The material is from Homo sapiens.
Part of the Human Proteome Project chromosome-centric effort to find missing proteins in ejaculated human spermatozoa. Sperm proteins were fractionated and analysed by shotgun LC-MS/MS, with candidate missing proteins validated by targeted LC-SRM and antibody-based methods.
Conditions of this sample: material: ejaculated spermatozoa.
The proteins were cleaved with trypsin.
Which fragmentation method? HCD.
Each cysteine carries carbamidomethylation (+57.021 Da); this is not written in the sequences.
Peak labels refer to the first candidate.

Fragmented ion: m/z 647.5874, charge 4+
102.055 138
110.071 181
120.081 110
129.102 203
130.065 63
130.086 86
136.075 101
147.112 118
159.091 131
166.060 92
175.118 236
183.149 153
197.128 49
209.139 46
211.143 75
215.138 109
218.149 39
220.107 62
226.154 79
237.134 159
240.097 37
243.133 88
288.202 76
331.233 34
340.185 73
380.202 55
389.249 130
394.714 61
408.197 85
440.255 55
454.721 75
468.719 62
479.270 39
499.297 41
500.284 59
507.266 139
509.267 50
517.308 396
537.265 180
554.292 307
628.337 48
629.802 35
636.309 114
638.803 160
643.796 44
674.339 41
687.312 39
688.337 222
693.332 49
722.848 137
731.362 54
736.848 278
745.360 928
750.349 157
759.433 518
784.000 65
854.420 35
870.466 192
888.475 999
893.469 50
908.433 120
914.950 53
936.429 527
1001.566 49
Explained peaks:
mz,ion
102.06,imm(E)
110.07,imm(H)
129.10,a2
159.09,imm(W)
175.12,y1
183.15,int. PL-CO
197.13,int. TI-H2O
209.14,int. HV-CO
211.14,int. PL
215.14,int. TI
226.15,int. PK
237.13,int. HV
243.13,int. LE
288.20,y2
340.19,int. PLE
380.20,a4
389.25,y3
408.20,b4
468.72,b9(2+)
479.27,a5
499.30,y4-H2O
500.28,y4-NH3
507.27,b5
517.31,y4
554.29,int. PKDVN
628.34,y5-H2O
629.80,b12-H2O(2+)
636.31,b6
638.80,b12(2+)
688.34,b13(2+)
693.33,b7
736.85,b14-NH3(2+)
745.36,b14(2+)
750.35,b8
759.43,y6
870.47,y7-H2O
888.48,y7
908.43,a9
914.95,b17(2+)
936.43,b9
1001.57,y8
Peptide candidates: {"GVNHVEGGWPKDVNPLELEQTIR": 0.99}
Theoretical neutral mass: 2586.3190 Da
Measured neutral mass: 2586.320 Da
Stretches of unproven order: G1-H4, P10-D12, L18-E19